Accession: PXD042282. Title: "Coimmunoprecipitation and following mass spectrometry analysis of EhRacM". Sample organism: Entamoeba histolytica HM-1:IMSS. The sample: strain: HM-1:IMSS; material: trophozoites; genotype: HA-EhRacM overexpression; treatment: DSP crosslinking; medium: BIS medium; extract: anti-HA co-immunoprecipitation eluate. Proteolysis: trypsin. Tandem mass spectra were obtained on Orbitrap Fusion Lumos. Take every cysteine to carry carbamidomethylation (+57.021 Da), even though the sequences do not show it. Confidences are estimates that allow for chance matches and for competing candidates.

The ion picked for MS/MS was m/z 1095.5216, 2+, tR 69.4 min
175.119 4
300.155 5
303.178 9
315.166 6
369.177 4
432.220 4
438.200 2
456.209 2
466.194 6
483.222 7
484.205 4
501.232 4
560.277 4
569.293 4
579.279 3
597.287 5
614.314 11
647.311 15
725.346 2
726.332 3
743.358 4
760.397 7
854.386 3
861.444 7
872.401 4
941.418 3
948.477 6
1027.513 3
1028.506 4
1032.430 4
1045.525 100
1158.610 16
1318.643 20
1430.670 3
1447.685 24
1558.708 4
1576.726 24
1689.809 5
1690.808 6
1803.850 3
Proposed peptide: ADLSNLEECLPSTLSQEQR
Estimated confidence: 99%
PTMs: only the fixed ones; Molecular formula: C89H148N26O36S; Calculated monoisotopic mass: 2189.0270 Da; Mass error: +0.7 ppm; Intensity explained: 93%; Backbone bonds with an ion: 16 of 18; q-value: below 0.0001; Species: Entamoeba histolytica; Order not fixed by the main ion series: A1-L3
Matched peaks: 175.119 y1, 300.155 b3, 303.178 y2, 315.166 LSN internal, 369.177 b4-H2O, 432.220 y3, 483.222 b5-H2O, 484.205 b5-NH3, 501.232 b5, 560.277 y4, 597.287 b6-NH3, 614.314 b6, 647.311 y5, 725.346 b7-H2O, 726.332 b7-NH3, 743.358 b7, 760.397 y6, 854.386 b8-H2O, 861.444 y7, 872.401 b8, 948.477 y8, 1027.513 y9-H2O, 1028.506 y9-NH3, 1032.430 b9, 1045.525 y9, 1158.610 y10, 1318.643 y11, 1447.685 y12, 1558.708 y13-H2O, 1576.726 y13, 1689.809 y14, 1690.808 y14 isotope, 1803.850 y15